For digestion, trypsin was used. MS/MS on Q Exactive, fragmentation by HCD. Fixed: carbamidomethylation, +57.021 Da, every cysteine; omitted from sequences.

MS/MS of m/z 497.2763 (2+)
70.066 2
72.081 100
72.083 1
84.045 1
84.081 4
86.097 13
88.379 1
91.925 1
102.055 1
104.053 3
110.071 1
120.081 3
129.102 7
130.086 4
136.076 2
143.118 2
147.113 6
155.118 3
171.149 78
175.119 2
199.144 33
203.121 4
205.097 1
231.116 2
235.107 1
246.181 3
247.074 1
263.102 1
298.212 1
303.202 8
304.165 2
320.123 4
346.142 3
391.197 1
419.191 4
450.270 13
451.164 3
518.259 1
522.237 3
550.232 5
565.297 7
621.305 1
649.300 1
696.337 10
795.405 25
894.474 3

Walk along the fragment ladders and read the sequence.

Neutral mass 992.538 Da (precursor m/z 497.2763, 2+).

y ions in order from the C-terminus, measured from water plus a proton (19.018):
y1 147.113: +128.095 = K
y2 246.181: +99.068 = V
y3 303.202: +57.021 = G
y4 450.270: +147.068 = F
y5 565.297: +115.027 = D
y6 696.337: +131.040 = M
y7 795.405: +99.068 = V
y8 894.474: +99.069 = V
MH+ exceeds the last y ion by 99.07, corresponding to V

In the b series, reading runs from the N-terminus and begins at a proton (1.007):
b2 199.144: +198.137 = possibly V + V
b3 298.212: +99.068 = V

The spectrum matches VVVMDFGVK, whose calculated mass is 992.536 Da.

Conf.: 0.99
Peak identities: Imm-V (72.08) | a2 (171.15) | b2 (199.14) | y7 (795.41) | y4 (450.27) | y6 (696.34) | y3 (303.20) | y1-H2O (129.10) | y5 (565.30) | y1 (147.11) | int. DFG (320.12) | int. VM-CO (203.12) | int. DFGV (419.19) | y1-NH3 (130.09) | Imm-K-NH3 (84.08) | Imm-F (120.08) | int. VMD (346.14) | int. MDFG (451.16) | y8 (894.47) | Imm-M (104.05) | y2 (246.18) | int. VM (231.12) | int. FGV (304.17) | b3 (298.21) | int. MD (247.07) | int. FG (205.10) | int. DF (263.10) | int. DF-CO (235.11)